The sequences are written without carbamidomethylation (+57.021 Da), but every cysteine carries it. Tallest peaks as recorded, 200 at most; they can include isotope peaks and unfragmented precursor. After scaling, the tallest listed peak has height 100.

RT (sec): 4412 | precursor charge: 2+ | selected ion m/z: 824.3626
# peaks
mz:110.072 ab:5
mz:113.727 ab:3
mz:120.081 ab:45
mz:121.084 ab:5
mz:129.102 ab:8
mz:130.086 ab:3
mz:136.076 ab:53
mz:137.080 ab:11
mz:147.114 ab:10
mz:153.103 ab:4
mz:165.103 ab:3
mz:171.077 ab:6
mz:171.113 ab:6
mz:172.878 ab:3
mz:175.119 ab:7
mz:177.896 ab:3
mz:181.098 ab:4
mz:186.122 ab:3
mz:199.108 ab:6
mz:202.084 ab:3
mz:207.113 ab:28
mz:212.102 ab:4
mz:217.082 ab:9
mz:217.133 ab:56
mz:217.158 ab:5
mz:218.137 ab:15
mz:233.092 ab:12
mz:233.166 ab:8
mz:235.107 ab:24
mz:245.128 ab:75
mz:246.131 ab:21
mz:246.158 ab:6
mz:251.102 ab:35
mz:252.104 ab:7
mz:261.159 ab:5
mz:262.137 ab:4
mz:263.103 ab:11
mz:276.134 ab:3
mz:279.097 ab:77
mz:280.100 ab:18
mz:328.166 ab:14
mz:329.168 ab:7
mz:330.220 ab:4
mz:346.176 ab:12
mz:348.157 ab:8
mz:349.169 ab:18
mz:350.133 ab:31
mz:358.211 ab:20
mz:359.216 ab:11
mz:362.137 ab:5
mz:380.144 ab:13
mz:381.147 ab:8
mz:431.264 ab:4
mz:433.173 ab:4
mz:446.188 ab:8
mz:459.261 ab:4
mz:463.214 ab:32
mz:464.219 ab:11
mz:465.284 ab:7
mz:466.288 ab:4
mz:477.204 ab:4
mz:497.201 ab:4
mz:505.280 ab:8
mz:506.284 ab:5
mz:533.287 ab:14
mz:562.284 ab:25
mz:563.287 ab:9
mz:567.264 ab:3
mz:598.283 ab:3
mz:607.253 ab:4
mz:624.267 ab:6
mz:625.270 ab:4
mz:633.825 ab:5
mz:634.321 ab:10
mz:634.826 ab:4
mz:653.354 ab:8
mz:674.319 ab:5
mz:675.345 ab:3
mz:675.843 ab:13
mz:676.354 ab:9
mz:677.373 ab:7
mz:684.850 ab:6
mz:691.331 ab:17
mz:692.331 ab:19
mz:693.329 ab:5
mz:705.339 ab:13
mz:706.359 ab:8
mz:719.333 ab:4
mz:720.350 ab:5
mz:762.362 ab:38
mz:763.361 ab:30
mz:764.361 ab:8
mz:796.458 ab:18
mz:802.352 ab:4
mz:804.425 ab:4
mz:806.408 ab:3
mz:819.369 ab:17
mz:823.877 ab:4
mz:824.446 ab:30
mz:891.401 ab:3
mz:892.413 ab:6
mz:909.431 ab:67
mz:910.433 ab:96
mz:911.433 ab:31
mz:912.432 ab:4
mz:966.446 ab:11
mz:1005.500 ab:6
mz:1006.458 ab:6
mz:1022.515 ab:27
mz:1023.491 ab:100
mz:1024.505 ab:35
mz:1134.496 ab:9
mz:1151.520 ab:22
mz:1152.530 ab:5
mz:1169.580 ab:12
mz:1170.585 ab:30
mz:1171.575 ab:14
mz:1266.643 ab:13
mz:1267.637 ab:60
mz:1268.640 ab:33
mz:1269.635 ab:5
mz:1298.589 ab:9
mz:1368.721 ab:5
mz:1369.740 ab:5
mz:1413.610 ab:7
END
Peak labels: y1 175.119 | y2 246.158 | y4 533.287 | y6 705.339 | y7 819.369 | y8 966.446 | y10 1151.520 | y11 1298.589 | y12 1413.610 | b2 235.107 | b3 350.133 | b4 497.201 | y7-NH3 802.352 | y10-NH3 1134.496 | y10-H2O^2 567.264 | b5-H2O 607.253 | a2 207.113 | F immonium 120.081 | F immonium 13C 121.084 | y10 13C 1152.530
Proposed peptide: SFDFQGFNGDWTAR
Confidence in the match: almost certain, 99%
Alternative assignments: nothing close
PTMs: none; Molecular formula: C75H98N20O23; Bonds covered: 9 of 13; Protein: Ammonium transporter Rh type C (RHCG, Q9UBD6); Order not fixed by the main ion series: S1-F2, Q5-G6, G9-D10, W11-T12

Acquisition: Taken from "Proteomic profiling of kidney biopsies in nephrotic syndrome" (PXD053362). Sample: Homo sapiens. Proteolytic enzyme: trypsin. Mass spectrometer: Orbitrap Exploris 480. Fragmentation method: HCD.